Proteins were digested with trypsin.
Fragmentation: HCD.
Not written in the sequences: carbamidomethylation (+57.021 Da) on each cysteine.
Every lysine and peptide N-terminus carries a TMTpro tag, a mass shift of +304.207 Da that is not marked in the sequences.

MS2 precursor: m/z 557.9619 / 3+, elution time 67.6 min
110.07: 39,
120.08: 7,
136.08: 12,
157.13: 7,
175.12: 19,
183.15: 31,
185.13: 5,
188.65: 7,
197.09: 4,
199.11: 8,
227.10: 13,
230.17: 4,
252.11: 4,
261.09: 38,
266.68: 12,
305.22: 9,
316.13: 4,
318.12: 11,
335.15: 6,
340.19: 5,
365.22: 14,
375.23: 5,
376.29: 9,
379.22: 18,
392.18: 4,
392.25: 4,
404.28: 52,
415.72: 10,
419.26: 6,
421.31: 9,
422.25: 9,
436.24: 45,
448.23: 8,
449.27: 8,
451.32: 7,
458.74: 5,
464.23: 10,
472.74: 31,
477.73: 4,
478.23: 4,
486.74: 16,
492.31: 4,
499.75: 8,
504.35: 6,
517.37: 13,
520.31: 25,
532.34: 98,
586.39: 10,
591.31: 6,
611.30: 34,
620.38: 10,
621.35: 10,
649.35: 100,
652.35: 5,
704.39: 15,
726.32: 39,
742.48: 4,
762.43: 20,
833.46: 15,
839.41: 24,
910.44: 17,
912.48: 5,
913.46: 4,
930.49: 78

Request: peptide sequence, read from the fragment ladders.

For the precursor at m/z 557.9619 in charge state 3+, the neutral mass is 1670.864 Da.

Stepping through the y ions from the C-terminus, beginning from water plus a proton (19.018):
y1 175.12: +156.10 = R
y2 335.15: +160.03 = C(+57.02)
y3 448.23: +113.08 = L/I
y4 611.30: +163.07 = Y
y5 726.32: +115.02 = D
y6 839.41: +113.09 = L/I
y7 910.44: +71.03 = A
Gap between the last y ion and the whole peptide (MH+): 761.43 = an unassigned stretch

The b series is read from the N-terminus and starts from a proton (1.007):
b1 392.25: +391.24 = S with the terminal +304.21
b2 449.27: +57.02 = G
b3 520.31: +71.04 = A
b4 649.35: +129.04 = E
b5 762.43: +113.08 = L/I

The assignment is SGAELALDYLCR, and calculation gives its mass as 1670.862 Da. These steps cannot tell L from I.

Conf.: 99%
Fragment ions: y1 (175.12), y2 (335.15), y3 (448.23), y4 (611.30), y5 (726.32), y6 (839.41), y7 (910.44), b1 (392.25), b2 (449.27), b3 (520.31), b4 (649.35), b5 (762.43), y2-17 (318.12), a3 (492.31), a4 (621.35), int(LDY) (392.18), immonium Y (136.08), intact tag (305.22)